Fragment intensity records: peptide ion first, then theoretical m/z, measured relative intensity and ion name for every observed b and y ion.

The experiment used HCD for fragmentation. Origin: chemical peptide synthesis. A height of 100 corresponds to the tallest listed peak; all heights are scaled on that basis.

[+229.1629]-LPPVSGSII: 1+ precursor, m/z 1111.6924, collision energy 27
[
343.254(17.0) (b1)
440.307(4.0) (b2)
636.428(8.0) (b4)
672.393(2.0) (y7)
723.460(5.0) (b5)
769.445(100.0) (y8)
780.482(2.0) (b6)
867.514(5.0) (b7)
980.598(9.0) (b8)
]

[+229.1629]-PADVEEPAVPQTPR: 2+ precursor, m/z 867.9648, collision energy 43
[
175.119(20.0) (y1)
272.172(30.0) (y2)
327.223(2.0) (b1)
373.219(6.0) (y3)
398.260(18.0) (b2)
501.278(1.0) (y4)
513.287(100.0) (b3)
598.331(27.0) (y5)
612.355(19.0) (b4)
697.399(3.0) (y6)
741.398(30.0) (b5)
865.489(27.0) (y8)
870.441(27.0) (b6)
967.493(6.0) (b7)
994.532(4.0) (y9)
1038.531(9.0) (b8)
1123.574(2.0) (y10)
1137.599(2.0) (b9)
1222.643(6.0) (y11)
1560.811(2.0) (b13)
]

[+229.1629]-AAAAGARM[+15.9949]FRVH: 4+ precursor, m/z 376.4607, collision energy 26
[
156.077(9.0) (y1)
255.145(1.0) (y2)
301.207(27.0) (b1)
330.508(4.0) (y8^3+)
354.187(22.0) (y9^3+)
372.244(100.0) (b2)
377.866(5.0) (y10^3+)
411.246(1.0) (y3)
416.899(12.0) (b10^3+)
443.282(82.0) (b3)
449.922(2.0) (b11^3+)
466.748(4.0) (y7^2+)
495.259(64.0) (y8^2+)
514.319(3.0) (b4)
530.777(51.0) (y9^2+)
566.296(10.0) (y10^2+)
601.814(3.0) (y11^2+)
]

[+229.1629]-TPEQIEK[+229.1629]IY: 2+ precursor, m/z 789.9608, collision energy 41
[
331.218(100.0) (b1)
428.271(2.0) (b2)
557.313(40.0) (b3)
642.882(12.0) (b7^2+)
652.423(39.0) (y3)
685.372(50.0) (b4)
781.466(33.0) (y4)
798.456(21.0) (b5)
894.550(15.0) (y5)
927.498(26.0) (b6)
1022.608(9.0) (y6)
1151.651(5.0) (y7)
1248.704(19.0) (y8)
]

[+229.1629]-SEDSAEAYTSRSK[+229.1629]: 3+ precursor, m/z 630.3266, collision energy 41
[
317.202(23.0) (b1)
353.724(11.0) (y4^2+)
376.276(35.0) (y1)
404.248(6.0) (y5^2+)
446.245(25.0) (b2)
463.308(66.0) (y2)
485.780(8.0) (y6^2+)
521.298(61.0) (y7^2+)
561.272(86.0) (b3)
585.819(5.0) (y8^2+)
621.338(8.0) (y9^2+)
648.304(45.0) (b4)
664.854(58.0) (y10^2+)
713.836(14.0) (b11^2+)
719.341(72.0) (b5)
722.367(13.0) (y11^2+)
786.889(11.0) (y12^2+)
807.489(11.0) (y5)
848.383(100.0) (b6)
919.421(65.0) (b7)
970.552(14.0) (y6)
1041.589(12.0) (y7)
1082.484(12.0) (b8)
1241.669(5.0) (y9)
1270.564(4.0) (b10)
1328.701(8.0) (y10)
]

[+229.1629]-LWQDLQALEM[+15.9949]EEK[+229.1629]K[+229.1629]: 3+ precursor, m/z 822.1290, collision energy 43
[
343.254(84.0) (b1)
367.270(16.0) (y2^2+)
376.276(32.0) (y1)
431.792(12.0) (y3^2+)
496.313(7.0) (y4^2+)
529.334(33.0) (b2)
569.831(1.0) (y5^2+)
657.392(19.0) (b3)
733.534(12.0) (y2)
772.419(100.0) (b4)
862.576(9.0) (y3)
885.503(23.0) (b5)
991.619(7.0) (y4)
1013.562(23.0) (b6)
1084.599(15.0) (b7)
1197.683(5.0) (b8)
1326.725(3.0) (b9)
]

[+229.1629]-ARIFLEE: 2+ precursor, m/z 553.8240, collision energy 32
[
148.060(14.0) (y1)
277.103(6.0) (y2)
359.234(12.0) (b4^2+)
415.776(19.0) (b5^2+)
457.308(6.0) (b2)
480.297(100.0) (b6^2+)
717.461(5.0) (b4)
806.441(4.0) (y6)
830.545(7.0) (b5)
959.588(7.0) (b6)
]

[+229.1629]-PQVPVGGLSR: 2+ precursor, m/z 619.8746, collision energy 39
[
175.119(77.0) (y1)
262.151(5.0) (y2)
432.257(6.0) (y4)
455.282(100.0) (b2)
489.278(10.0) (y5)
554.350(84.0) (b3)
651.403(9.0) (b4)
685.399(75.0) (y7)
750.471(11.0) (b5)
784.468(14.0) (y8)
807.493(4.0) (b6)
864.514(28.0) (b7)
912.526(10.0) (y9)
977.598(6.0) (b8)
]

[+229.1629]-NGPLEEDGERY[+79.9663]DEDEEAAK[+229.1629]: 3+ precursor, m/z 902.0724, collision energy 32
[
344.213(13.0) (b1)
376.276(22.0) (y1)
401.235(11.0) (b2)
447.313(13.0) (y2)
518.350(16.0) (y3)
611.371(7.0) (b4)
647.393(12.0) (y4)
740.414(15.0) (b5)
767.835(18.0) (y10^2+)
776.435(30.0) (y5)
842.856(28.0) (b12^2+)
860.867(100.0) (y12^2+)
891.462(7.0) (y6)
907.378(8.0) (b13^2+)
918.380(8.0) (y13^2+)
964.891(33.0) (b14^2+)
984.484(49.0) (b7)
1020.505(12.0) (y7)
1029.412(8.0) (b15^2+)
1093.934(11.0) (b16^2+)
1135.532(7.0) (y8)
1181.002(6.0) (y18^2+)
]

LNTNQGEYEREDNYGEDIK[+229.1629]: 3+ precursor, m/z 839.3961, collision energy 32
[
228.134(48.0) (b2)
329.182(14.0) (b3)
376.276(86.0) (y1)
443.225(7.0) (b4)
489.360(72.0) (y2)
571.283(5.0) (b5)
604.387(54.0) (y3)
733.429(17.0) (y4)
734.367(21.0) (y10^2+)
790.451(64.0) (y5)
798.889(17.0) (y11^2+)
880.420(40.0) (y12^2+)
944.942(16.0) (y13^2+)
953.514(14.0) (y6)
973.452(100.0) (y14^2+)
1037.482(23.0) (y15^2+)
1067.557(14.0) (y7)
1094.503(34.0) (y16^2+)
1145.027(37.0) (y17^2+)
1202.049(7.0) (y18^2+)
]